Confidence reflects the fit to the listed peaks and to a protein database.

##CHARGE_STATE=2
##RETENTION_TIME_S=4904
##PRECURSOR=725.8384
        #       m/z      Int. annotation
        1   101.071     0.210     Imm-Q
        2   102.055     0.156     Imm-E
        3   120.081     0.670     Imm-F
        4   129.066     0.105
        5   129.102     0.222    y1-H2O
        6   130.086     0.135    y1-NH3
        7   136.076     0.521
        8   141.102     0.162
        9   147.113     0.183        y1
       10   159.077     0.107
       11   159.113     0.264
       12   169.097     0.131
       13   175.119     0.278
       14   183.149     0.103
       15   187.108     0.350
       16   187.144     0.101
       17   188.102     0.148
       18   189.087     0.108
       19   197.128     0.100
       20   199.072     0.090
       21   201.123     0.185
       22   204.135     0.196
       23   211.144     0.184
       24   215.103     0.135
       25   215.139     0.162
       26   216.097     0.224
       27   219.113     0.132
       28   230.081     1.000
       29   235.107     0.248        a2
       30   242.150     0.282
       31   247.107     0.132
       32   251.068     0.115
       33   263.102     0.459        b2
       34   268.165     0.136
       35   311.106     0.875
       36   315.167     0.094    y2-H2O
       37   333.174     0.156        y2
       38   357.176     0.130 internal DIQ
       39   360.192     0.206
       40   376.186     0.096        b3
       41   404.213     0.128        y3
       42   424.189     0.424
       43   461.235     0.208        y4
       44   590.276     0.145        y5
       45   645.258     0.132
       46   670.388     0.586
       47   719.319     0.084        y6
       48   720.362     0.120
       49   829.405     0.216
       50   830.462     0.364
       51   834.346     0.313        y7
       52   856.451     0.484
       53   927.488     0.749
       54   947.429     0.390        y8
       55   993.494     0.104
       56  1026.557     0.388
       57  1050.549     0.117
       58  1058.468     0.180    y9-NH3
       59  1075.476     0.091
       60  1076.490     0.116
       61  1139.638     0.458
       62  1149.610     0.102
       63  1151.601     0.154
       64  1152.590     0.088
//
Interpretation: FDIQLDEEGAE[+57.0215]K
How sure: 75%
Runners-up: something else, probability 25%
Neutral mass: 1449.662 Da

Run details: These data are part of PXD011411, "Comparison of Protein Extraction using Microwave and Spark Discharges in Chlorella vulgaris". The analysed material came from Chlorella vulgaris. Experimental condition: material: whole cells; treatment: spark discharge; extract: pellet; time: directly processed. Proteolysis: trypsin. Which instrument and fragmentation? Q Exactive and HCD.